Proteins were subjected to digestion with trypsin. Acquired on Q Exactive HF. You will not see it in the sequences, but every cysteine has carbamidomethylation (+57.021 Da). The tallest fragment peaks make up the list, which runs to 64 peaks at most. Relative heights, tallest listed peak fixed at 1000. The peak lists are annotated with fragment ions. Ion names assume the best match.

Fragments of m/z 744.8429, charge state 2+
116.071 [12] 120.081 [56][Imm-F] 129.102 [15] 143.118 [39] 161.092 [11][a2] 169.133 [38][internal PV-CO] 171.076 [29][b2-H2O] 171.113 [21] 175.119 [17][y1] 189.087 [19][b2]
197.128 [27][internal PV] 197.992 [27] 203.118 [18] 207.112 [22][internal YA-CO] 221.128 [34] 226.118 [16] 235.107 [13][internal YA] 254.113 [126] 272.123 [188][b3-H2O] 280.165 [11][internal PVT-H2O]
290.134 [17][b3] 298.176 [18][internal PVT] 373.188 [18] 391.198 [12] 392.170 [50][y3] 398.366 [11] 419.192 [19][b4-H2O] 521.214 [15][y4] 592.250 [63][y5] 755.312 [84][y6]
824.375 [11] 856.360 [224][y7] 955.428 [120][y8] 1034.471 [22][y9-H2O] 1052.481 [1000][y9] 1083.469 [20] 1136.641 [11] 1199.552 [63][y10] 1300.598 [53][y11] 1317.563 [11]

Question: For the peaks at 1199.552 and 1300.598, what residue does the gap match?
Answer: The two peaks differ by 101.046; this matches threonine (T), residue mass 101.048.

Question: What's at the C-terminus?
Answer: Arginine, symbol R.

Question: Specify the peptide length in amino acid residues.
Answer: 13 residues.

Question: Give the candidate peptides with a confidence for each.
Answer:
* STTFPVTYAEGCR, firm, 99%

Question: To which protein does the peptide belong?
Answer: Rac GTPase (Rac, Q8I898), residues 128 to 140.

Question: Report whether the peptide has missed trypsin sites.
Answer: The peptide contains none.

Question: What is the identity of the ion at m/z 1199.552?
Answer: The ion y10 gives the peak at m/z 1199.552; it corresponds to the last 10 residues (FPVTYAEGCR), charge 1+.

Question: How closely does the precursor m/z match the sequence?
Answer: From the calculated m/z, 744.8430, an error of -0.2 ppm follows.